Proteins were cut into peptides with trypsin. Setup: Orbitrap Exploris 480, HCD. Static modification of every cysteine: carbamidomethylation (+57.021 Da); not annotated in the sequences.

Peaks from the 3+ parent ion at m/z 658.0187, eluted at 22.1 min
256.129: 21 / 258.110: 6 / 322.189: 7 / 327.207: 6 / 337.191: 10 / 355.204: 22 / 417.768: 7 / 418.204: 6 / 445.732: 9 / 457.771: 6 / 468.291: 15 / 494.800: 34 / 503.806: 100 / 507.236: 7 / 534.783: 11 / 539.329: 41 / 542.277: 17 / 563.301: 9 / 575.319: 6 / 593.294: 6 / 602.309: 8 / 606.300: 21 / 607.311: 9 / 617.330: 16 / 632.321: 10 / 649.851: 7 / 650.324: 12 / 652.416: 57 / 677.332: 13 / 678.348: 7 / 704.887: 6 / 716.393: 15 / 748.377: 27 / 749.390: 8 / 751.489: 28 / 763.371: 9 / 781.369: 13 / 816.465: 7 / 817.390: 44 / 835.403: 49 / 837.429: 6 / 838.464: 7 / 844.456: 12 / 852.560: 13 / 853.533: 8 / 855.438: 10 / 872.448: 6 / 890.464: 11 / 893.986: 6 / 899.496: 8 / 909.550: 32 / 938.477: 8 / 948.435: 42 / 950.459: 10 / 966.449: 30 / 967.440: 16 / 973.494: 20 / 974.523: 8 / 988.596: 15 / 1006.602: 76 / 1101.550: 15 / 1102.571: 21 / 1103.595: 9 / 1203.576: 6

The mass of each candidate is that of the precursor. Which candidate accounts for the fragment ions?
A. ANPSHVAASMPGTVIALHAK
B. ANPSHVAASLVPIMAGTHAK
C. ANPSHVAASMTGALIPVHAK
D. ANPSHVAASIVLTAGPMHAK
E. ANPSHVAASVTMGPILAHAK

A. Matched b and y ions by option: 16 for A, 8 for B, 11 for C, 8 for D and 10 for E.

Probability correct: 0.99
Interpreted peaks: 256.129 (int PGT), 322.189 (int ALH), 355.204 (y3), 417.768 (y8-H2O++), 418.204 (b9++), 468.291 (y4), 494.800 (y10-H2O++), 503.806 (y10++), 507.236 (b5), 539.329 (y5), 606.300 (b6), 652.416 (y6), 677.332 (b7), 748.377 (b8), 751.489 (y7), 817.390 (b9-H2O), 835.403 (b9), 893.986 (y18++), 909.550 (y9), 948.435 (b10-H2O), 966.449 (b10), 988.596 (y10-H2O), 1006.602 (y10), 1203.576 (b13-H2O)